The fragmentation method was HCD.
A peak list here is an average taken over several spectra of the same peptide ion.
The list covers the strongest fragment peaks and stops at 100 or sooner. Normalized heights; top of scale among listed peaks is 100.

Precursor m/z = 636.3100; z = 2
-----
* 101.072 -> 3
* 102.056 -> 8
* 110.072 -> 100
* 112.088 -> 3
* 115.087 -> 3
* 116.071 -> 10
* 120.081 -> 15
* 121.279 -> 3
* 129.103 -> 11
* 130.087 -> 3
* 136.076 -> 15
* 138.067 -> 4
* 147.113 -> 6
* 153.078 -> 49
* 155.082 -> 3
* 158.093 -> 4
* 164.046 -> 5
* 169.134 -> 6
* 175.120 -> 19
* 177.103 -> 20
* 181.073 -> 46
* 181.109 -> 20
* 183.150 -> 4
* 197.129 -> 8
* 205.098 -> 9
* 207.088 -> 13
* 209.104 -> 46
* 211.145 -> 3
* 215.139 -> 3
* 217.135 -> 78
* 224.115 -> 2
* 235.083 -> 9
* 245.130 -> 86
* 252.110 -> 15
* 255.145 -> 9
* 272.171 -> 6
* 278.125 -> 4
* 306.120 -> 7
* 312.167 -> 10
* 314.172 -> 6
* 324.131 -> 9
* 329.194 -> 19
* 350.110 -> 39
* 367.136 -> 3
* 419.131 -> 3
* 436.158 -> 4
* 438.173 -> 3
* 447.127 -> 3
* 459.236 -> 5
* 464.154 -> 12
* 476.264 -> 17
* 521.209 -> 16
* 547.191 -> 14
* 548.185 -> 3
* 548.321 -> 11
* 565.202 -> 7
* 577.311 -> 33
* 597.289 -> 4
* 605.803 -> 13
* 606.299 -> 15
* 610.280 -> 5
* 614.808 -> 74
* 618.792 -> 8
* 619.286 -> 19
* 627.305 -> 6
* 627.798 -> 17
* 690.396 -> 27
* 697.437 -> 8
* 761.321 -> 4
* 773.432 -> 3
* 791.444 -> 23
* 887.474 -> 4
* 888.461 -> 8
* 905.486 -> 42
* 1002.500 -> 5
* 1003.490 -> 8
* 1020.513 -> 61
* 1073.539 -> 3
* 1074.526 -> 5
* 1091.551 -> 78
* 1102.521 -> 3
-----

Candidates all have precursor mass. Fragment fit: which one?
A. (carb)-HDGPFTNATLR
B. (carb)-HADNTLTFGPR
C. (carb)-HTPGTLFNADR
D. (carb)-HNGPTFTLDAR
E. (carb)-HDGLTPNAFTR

B. Looking at matched b and y ions, we get 3 for A, 13 for B, 3 for C, 3 for D and 3 for E.

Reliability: near certain, 99%
Peak annotations:
- 110.072: immonium H
- 112.088: immonium R-17
- 120.081: immonium F
- 153.078: a(1)
- 155.082: internal GP
- 158.093: y(1)-17
- 175.120: y(1)
- 177.103: internal FG-28
- 181.073: b(1)
- 197.129: internal TL-18
- 205.098: internal FG
- 215.139: internal TL
- 224.115: a(2)
- 252.110: b(2)
- 255.145: y(2)-17
- 272.171: y(2)
- 312.167: y(3)-17
- 329.194: y(3)
- 367.136: b(3)
- 459.236: y(4)-17
- 464.154: b(4)-17
- 476.264: y(4)
- 565.202: b(5)-17
- 577.311: y(5)
- 627.305: precursor-18^2
- 627.798: precursor-17^2
- 690.396: y(6)
- 773.432: y(7)-18
- 791.444: y(7)
- 887.474: y(8)-18
- 888.461: y(8)-17
- 905.486: y(8)
- 1002.500: y(9)-18
- 1003.490: y(9)-17
- 1020.513: y(9)
- 1073.539: y(10)-18
- 1074.526: y(10)-17
- 1091.551: y(10)